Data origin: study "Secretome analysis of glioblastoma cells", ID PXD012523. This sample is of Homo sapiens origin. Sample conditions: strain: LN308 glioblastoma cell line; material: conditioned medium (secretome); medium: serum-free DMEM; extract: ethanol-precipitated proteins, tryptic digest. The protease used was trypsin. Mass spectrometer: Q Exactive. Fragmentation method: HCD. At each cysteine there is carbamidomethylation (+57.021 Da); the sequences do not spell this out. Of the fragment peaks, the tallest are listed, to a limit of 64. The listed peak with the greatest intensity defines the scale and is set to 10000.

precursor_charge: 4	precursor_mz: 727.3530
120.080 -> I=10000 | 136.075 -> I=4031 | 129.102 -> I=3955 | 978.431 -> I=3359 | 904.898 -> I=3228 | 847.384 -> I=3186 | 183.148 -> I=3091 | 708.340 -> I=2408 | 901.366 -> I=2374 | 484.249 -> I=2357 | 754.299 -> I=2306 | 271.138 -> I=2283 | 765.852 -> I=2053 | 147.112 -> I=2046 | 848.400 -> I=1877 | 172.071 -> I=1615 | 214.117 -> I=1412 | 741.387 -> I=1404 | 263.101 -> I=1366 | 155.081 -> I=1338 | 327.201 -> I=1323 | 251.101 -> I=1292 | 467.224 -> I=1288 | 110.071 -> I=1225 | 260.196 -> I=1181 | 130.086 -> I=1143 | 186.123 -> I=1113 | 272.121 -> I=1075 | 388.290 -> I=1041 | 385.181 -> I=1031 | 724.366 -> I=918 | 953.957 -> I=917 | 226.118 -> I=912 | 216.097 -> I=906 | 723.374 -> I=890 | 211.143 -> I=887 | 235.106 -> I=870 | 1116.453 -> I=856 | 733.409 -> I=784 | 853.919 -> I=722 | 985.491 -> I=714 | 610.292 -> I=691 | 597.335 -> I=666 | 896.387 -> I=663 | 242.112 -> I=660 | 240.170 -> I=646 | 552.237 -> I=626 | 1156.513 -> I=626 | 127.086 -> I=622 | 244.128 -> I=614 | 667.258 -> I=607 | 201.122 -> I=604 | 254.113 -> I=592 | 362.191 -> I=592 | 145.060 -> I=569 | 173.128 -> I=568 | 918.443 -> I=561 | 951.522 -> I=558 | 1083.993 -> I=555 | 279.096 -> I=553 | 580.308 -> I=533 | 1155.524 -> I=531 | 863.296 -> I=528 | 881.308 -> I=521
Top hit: NGVNVISGPIFDYDYD(-18.01)GLHDTEDKIK
Estimated confidence: 0.75
Precursor neutral mass: 2905.383 Da
What each peak is:
110.071	Imm-H
120.080	Imm-F
127.086	internal GP-CO
129.102	y1-H2O
130.086	y1-NH3
136.075	Imm-Y
145.060	internal SG
147.112	y1
155.081	internal GP
172.071	b2
173.128	internal IS-CO
183.148	internal PI-CO
186.123	internal VN-CO
201.122	internal IS
211.143	internal PI
214.117	internal VN
235.106	internal FD-CO
242.112	internal SGP
244.128	internal DK
251.101	internal DY-CO
254.113	b3-NH3
260.196	y2
263.101	internal FD
271.138	b3
279.096	internal DY
327.201	internal NVI
385.181	b4
388.290	y3
467.224	b5-NH3
484.249	b5
580.308	b6-NH3
597.335	b6
708.340	y12++
723.374	b8-H2O
724.366	b8-NH3
733.409	y6
741.387	b8
765.852	y13++
847.384	y14++
896.387	y15-NH3++
904.898	y15++
951.522	b10
978.431	y16++
985.491	y8
1155.524	y20++